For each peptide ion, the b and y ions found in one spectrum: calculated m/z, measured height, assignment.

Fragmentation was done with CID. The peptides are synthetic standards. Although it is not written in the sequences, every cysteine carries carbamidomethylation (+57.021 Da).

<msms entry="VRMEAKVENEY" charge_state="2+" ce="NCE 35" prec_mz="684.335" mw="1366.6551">
<peaks>
<ion productMz="256.177" int="0.127" assignment="b2"/>
<ion productMz="294.152" int="0.018" assignment="b5++"/>
<ion productMz="311.124" int="0.049" assignment="y2"/>
<ion productMz="358.200" int="0.017" assignment="b6++"/>
<ion productMz="387.217" int="0.074" assignment="b3"/>
<ion productMz="391.190" int="0.046" assignment="y6++"/>
<ion productMz="407.734" int="0.131" assignment="b7++"/>
<ion productMz="425.167" int="0.130" assignment="y3"/>
<ion productMz="472.255" int="0.577" assignment="b8++"/>
<ion productMz="491.230" int="0.033" assignment="y8++"/>
<ion productMz="516.260" int="0.722" assignment="b4"/>
<ion productMz="529.277" int="0.277" assignment="b9++"/>
<ion productMz="554.209" int="0.117" assignment="y4"/>
<ion productMz="587.297" int="0.693" assignment="b5"/>
<ion productMz="593.798" int="1.000" assignment="b10++"/>
<ion productMz="634.801" int="0.023" assignment="y10++"/>
<ion productMz="653.278" int="0.220" assignment="y5"/>
<ion productMz="715.392" int="0.911" assignment="b6"/>
<ion productMz="781.373" int="0.143" assignment="y6"/>
<ion productMz="814.460" int="0.794" assignment="b7"/>
<ion productMz="852.410" int="0.319" assignment="y7"/>
<ion productMz="943.503" int="0.882" assignment="b8"/>
<ion productMz="981.452" int="0.029" assignment="y8"/>
<ion productMz="1057.546" int="0.159" assignment="b9"/>
<ion productMz="1112.493" int="0.117" assignment="y9"/>
<ion productMz="1186.589" int="0.014" assignment="b10"/>
</peaks>
</msms>

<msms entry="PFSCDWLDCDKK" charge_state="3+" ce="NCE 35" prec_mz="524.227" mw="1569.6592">
<peaks>
<ion productMz="147.113" int="0.001" assignment="y1"/>
<ion productMz="195.621" int="0.002" assignment="y3++"/>
<ion productMz="245.128" int="0.069" assignment="b2"/>
<ion productMz="275.208" int="0.341" assignment="y2"/>
<ion productMz="275.636" int="0.341" assignment="y4++"/>
<ion productMz="332.160" int="0.037" assignment="b3"/>
<ion productMz="333.150" int="0.049" assignment="y5++"/>
<ion productMz="389.692" int="0.091" assignment="y6++"/>
<ion productMz="390.235" int="0.091" assignment="y3"/>
<ion productMz="482.731" int="0.456" assignment="y7++"/>
<ion productMz="492.191" int="0.065" assignment="b4"/>
<ion productMz="540.245" int="0.005" assignment="y8++"/>
<ion productMz="550.265" int="0.107" assignment="y4"/>
<ion productMz="607.218" int="0.429" assignment="b5"/>
<ion productMz="620.260" int="0.038" assignment="y9++"/>
<ion productMz="663.776" int="1.000" assignment="y10++"/>
<ion productMz="665.292" int="0.572" assignment="y5"/>
<ion productMz="712.784" int="0.012" assignment="b11++"/>
<ion productMz="737.310" int="0.580" assignment="y11++"/>
<ion productMz="778.376" int="0.166" assignment="y6"/>
<ion productMz="793.297" int="0.284" assignment="b6"/>
<ion productMz="906.381" int="0.112" assignment="b7"/>
<ion productMz="964.456" int="0.031" assignment="y7"/>
<ion productMz="1021.408" int="0.107" assignment="b8"/>
<ion productMz="1079.483" int="0.010" assignment="y8"/>
<ion productMz="1181.439" int="0.005" assignment="b9"/>
<ion productMz="1239.513" int="0.001" assignment="y9"/>
<ion productMz="1296.466" int="0.021" assignment="b10"/>
</peaks>
</msms>

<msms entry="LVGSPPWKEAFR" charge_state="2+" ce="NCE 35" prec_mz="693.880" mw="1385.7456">
<peaks>
<ion productMz="213.160" int="0.020" assignment="b2"/>
<ion productMz="270.181" int="0.012" assignment="b3"/>
<ion productMz="322.187" int="0.009" assignment="y2"/>
<ion productMz="357.213" int="0.026" assignment="b4"/>
<ion productMz="393.224" int="0.059" assignment="y3"/>
<ion productMz="418.724" int="0.017" assignment="y6++"/>
<ion productMz="433.250" int="0.003" assignment="b8++"/>
<ion productMz="454.266" int="0.008" assignment="b5"/>
<ion productMz="467.251" int="0.075" assignment="y7++"/>
<ion productMz="497.771" int="0.002" assignment="b9++"/>
<ion productMz="515.777" int="1.000" assignment="y8++"/>
<ion productMz="522.267" int="0.061" assignment="y4"/>
<ion productMz="533.290" int="0.003" assignment="b10++"/>
<ion productMz="551.319" int="0.005" assignment="b6"/>
<ion productMz="559.293" int="0.094" assignment="y9++"/>
<ion productMz="587.804" int="0.365" assignment="y10++"/>
<ion productMz="637.338" int="0.139" assignment="y11++"/>
<ion productMz="650.362" int="0.049" assignment="y5"/>
<ion productMz="737.398" int="0.012" assignment="b7"/>
<ion productMz="836.441" int="0.027" assignment="y6"/>
<ion productMz="865.493" int="0.009" assignment="b8"/>
<ion productMz="933.494" int="0.142" assignment="y7"/>
<ion productMz="994.536" int="0.028" assignment="b9"/>
<ion productMz="1030.547" int="0.442" assignment="y8"/>
<ion productMz="1065.573" int="0.007" assignment="b10"/>
<ion productMz="1117.579" int="0.015" assignment="y9"/>
<ion productMz="1174.600" int="0.177" assignment="y10"/>
<ion productMz="1212.641" int="0.014" assignment="b11"/>
<ion productMz="1273.669" int="0.003" assignment="y11"/>
</peaks>
</msms>

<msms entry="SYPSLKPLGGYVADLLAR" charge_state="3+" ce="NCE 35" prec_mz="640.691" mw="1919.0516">
<peaks>
<ion productMz="236.666" int="0.001" assignment="y4++"/>
<ion productMz="246.156" int="0.052" assignment="y2"/>
<ion productMz="251.103" int="0.061" assignment="b2"/>
<ion productMz="294.179" int="0.001" assignment="y5++"/>
<ion productMz="329.698" int="0.004" assignment="y6++"/>
<ion productMz="348.155" int="0.004" assignment="b3"/>
<ion productMz="359.240" int="0.047" assignment="y3"/>
<ion productMz="379.232" int="0.028" assignment="y7++"/>
<ion productMz="387.213" int="0.001" assignment="b7++"/>
<ion productMz="435.187" int="0.003" assignment="b4"/>
<ion productMz="443.755" int="0.008" assignment="b8++"/>
<ion productMz="460.764" int="0.008" assignment="y8++"/>
<ion productMz="472.266" int="0.034" assignment="b9++"/>
<ion productMz="472.324" int="0.034" assignment="y4"/>
<ion productMz="489.274" int="0.005" assignment="y9++"/>
<ion productMz="500.777" int="0.003" assignment="b10++"/>
<ion productMz="517.785" int="0.006" assignment="y10++"/>
<ion productMz="548.271" int="0.026" assignment="b5"/>
<ion productMz="574.327" int="0.006" assignment="y11++"/>
<ion productMz="582.308" int="0.039" assignment="b11++"/>
<ion productMz="587.351" int="0.120" assignment="y5"/>
<ion productMz="622.854" int="0.099" assignment="y12++"/>
<ion productMz="631.843" int="0.083" assignment="b12++"/>
<ion productMz="658.388" int="0.273" assignment="y6"/>
<ion productMz="667.361" int="0.048" assignment="b13++"/>
<ion productMz="676.366" int="0.013" assignment="b6"/>
<ion productMz="686.901" int="0.031" assignment="y13++"/>
<ion productMz="724.875" int="0.039" assignment="b14++"/>
<ion productMz="743.443" int="0.019" assignment="y14++"/>
<ion productMz="757.457" int="0.058" assignment="y7"/>
<ion productMz="773.419" int="0.011" assignment="b7"/>
<ion productMz="781.417" int="0.057" assignment="b15++"/>
<ion productMz="786.959" int="0.052" assignment="y15++"/>
<ion productMz="835.485" int="1.000" assignment="y16++"/>
<ion productMz="837.959" int="0.143" assignment="b16++"/>
<ion productMz="873.477" int="0.028" assignment="b17++"/>
<ion productMz="886.503" int="0.009" assignment="b8"/>
<ion productMz="917.017" int="0.002" assignment="y17++"/>
<ion productMz="920.520" int="0.003" assignment="y8"/>
<ion productMz="943.525" int="0.005" assignment="b9"/>
<ion productMz="977.541" int="0.002" assignment="y9"/>
<ion productMz="1000.546" int="0.007" assignment="b10"/>
<ion productMz="1034.563" int="0.003" assignment="y10"/>
<ion productMz="1147.647" int="0.001" assignment="y11"/>
<ion productMz="1163.609" int="0.020" assignment="b11"/>
<ion productMz="1244.700" int="0.001" assignment="y12"/>
<ion productMz="1262.678" int="0.001" assignment="b12"/>
<ion productMz="1333.715" int="0.001" assignment="b13"/>
</peaks>
</msms>

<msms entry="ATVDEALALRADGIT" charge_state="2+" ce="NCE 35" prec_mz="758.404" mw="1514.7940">
<peaks>
<ion productMz="233.150" int="0.007" assignment="y2"/>
<ion productMz="272.160" int="0.018" assignment="b3"/>
<ion productMz="290.171" int="0.018" assignment="y3"/>
<ion productMz="373.214" int="0.001" assignment="y7++"/>
<ion productMz="387.187" int="0.019" assignment="b4"/>
<ion productMz="405.198" int="0.017" assignment="y4"/>
<ion productMz="465.274" int="0.002" assignment="y9++"/>
<ion productMz="476.235" int="0.061" assignment="y5"/>
<ion productMz="516.230" int="0.011" assignment="b5"/>
<ion productMz="520.790" int="0.027" assignment="b10++"/>
<ion productMz="556.309" int="0.021" assignment="b11++"/>
<ion productMz="565.314" int="0.001" assignment="y11++"/>
<ion productMz="587.267" int="0.021" assignment="b6"/>
<ion productMz="613.822" int="0.069" assignment="b12++"/>
<ion productMz="632.336" int="0.357" assignment="y6"/>
<ion productMz="642.333" int="0.457" assignment="b13++"/>
<ion productMz="672.362" int="0.023" assignment="y13++"/>
<ion productMz="698.875" int="1.000" assignment="b14++"/>
<ion productMz="700.351" int="0.101" assignment="b7"/>
<ion productMz="745.420" int="0.154" assignment="y7"/>
<ion productMz="771.388" int="0.045" assignment="b8"/>
<ion productMz="816.457" int="0.167" assignment="y8"/>
<ion productMz="884.472" int="0.158" assignment="b9"/>
<ion productMz="929.541" int="0.067" assignment="y9"/>
<ion productMz="1000.579" int="0.042" assignment="y10"/>
<ion productMz="1040.573" int="0.260" assignment="b10"/>
<ion productMz="1111.611" int="0.151" assignment="b11"/>
<ion productMz="1129.621" int="0.012" assignment="y11"/>
<ion productMz="1226.638" int="0.163" assignment="b12"/>
<ion productMz="1244.648" int="0.018" assignment="y12"/>
<ion productMz="1283.659" int="0.219" assignment="b13"/>
<ion productMz="1343.717" int="0.004" assignment="y13"/>
<ion productMz="1396.743" int="0.014" assignment="b14"/>
</peaks>
</msms>

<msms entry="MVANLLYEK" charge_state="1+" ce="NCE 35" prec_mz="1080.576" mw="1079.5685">
<peaks>
<ion productMz="302.153" int="0.015" assignment="b3"/>
<ion productMz="416.196" int="0.098" assignment="b4"/>
<ion productMz="439.219" int="0.721" assignment="y3"/>
<ion productMz="529.280" int="0.367" assignment="b5"/>
<ion productMz="552.303" int="1.000" assignment="y4"/>
<ion productMz="642.364" int="0.668" assignment="b6"/>
<ion productMz="665.387" int="0.472" assignment="y5"/>
<ion productMz="779.430" int="0.553" assignment="y6"/>
<ion productMz="805.428" int="0.368" assignment="b7"/>
<ion productMz="850.467" int="0.940" assignment="y7"/>
<ion productMz="934.470" int="0.432" assignment="b8"/>
<ion productMz="949.535" int="0.074" assignment="y8"/>
</peaks>
</msms>

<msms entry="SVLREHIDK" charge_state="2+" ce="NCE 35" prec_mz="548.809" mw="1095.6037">
<peaks>
<ion productMz="187.108" int="0.032" assignment="b2"/>
<ion productMz="262.140" int="0.262" assignment="y2"/>
<ion productMz="300.192" int="0.016" assignment="b3"/>
<ion productMz="321.166" int="0.003" assignment="y5++"/>
<ion productMz="361.701" int="0.111" assignment="b6++"/>
<ion productMz="375.224" int="0.154" assignment="y3"/>
<ion productMz="418.243" int="0.112" assignment="b7++"/>
<ion productMz="455.759" int="0.207" assignment="y7++"/>
<ion productMz="456.293" int="0.207" assignment="b4"/>
<ion productMz="475.756" int="1.000" assignment="b8++"/>
<ion productMz="505.293" int="0.062" assignment="y8++"/>
<ion productMz="512.283" int="0.142" assignment="y4"/>
<ion productMz="585.336" int="0.162" assignment="b5"/>
<ion productMz="641.325" int="0.040" assignment="y5"/>
<ion productMz="722.394" int="0.405" assignment="b6"/>
<ion productMz="797.426" int="0.026" assignment="y6"/>
<ion productMz="835.478" int="0.588" assignment="b7"/>
<ion productMz="910.510" int="0.071" assignment="y7"/>
<ion productMz="950.505" int="0.450" assignment="b8"/>
<ion productMz="1009.579" int="0.001" assignment="y8"/>
</peaks>
</msms>

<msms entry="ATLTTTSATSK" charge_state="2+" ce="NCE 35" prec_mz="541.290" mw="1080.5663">
<peaks>
<ion productMz="173.092" int="0.104" assignment="b2"/>
<ion productMz="234.145" int="0.082" assignment="y2"/>
<ion productMz="286.176" int="0.045" assignment="b3"/>
<ion productMz="335.193" int="0.173" assignment="y3"/>
<ion productMz="348.182" int="0.008" assignment="y7++"/>
<ion productMz="387.224" int="0.349" assignment="b4"/>
<ion productMz="398.706" int="0.014" assignment="y8++"/>
<ion productMz="406.230" int="0.197" assignment="y4"/>
<ion productMz="455.248" int="0.547" assignment="y9++"/>
<ion productMz="488.271" int="0.149" assignment="b5"/>
<ion productMz="493.262" int="0.344" assignment="y5"/>
<ion productMz="505.772" int="0.077" assignment="y10++"/>
<ion productMz="589.319" int="0.067" assignment="b6"/>
<ion productMz="594.309" int="0.605" assignment="y6"/>
<ion productMz="676.351" int="0.053" assignment="b7"/>
<ion productMz="695.357" int="0.724" assignment="y7"/>
<ion productMz="747.388" int="0.041" assignment="b8"/>
<ion productMz="796.405" int="1.000" assignment="y8"/>
<ion productMz="848.436" int="0.051" assignment="b9"/>
<ion productMz="909.489" int="0.651" assignment="y9"/>
<ion productMz="935.468" int="0.012" assignment="b10"/>
<ion productMz="1010.536" int="0.006" assignment="y10"/>
</peaks>
</msms>